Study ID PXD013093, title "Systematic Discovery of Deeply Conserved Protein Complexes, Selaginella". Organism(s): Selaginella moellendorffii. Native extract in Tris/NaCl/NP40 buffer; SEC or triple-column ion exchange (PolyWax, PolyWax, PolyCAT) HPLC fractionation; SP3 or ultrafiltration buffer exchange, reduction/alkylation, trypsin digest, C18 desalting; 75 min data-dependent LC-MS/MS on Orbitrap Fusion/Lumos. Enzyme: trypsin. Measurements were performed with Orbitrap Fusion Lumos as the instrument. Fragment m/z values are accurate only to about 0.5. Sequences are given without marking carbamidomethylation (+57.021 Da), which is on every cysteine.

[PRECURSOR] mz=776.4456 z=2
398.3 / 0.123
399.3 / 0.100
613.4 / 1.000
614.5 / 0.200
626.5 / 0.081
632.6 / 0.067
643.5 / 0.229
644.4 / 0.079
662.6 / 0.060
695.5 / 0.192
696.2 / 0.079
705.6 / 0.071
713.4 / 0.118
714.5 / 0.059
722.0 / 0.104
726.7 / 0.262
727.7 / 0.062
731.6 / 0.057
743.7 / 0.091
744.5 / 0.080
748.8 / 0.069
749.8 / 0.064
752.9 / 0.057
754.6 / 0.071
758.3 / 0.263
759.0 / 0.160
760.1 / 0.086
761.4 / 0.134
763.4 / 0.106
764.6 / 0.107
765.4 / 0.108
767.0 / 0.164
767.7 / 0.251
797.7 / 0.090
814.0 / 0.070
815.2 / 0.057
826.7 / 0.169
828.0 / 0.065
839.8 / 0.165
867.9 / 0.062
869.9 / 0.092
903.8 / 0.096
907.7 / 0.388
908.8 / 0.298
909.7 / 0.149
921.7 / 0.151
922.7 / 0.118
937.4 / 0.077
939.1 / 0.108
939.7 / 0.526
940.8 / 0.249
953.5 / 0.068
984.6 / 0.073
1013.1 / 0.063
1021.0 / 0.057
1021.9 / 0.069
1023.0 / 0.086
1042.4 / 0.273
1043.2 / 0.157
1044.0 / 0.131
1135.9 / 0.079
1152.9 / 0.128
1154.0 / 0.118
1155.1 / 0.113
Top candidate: TQQLELLLPVNQR (90%)
Modifications: none; Monoisotopic mass: 1550.8780 Da; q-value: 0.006; Species: Selaginella moellendorffii; Neutral mass: 1550.877 Da
Ions assigned:
y5: 613.4
b8: 939.7
y6: 726.7
p-18^2+: 767.7
b8 isotope: 940.8
y5 isotope: 614.5
b6-18: 695.5
b7: 826.7
y7: 839.8
b8-18: 921.7
b6: 713.4
b10: 1135.9
y6 isotope: 727.7
b6 isotope: 714.5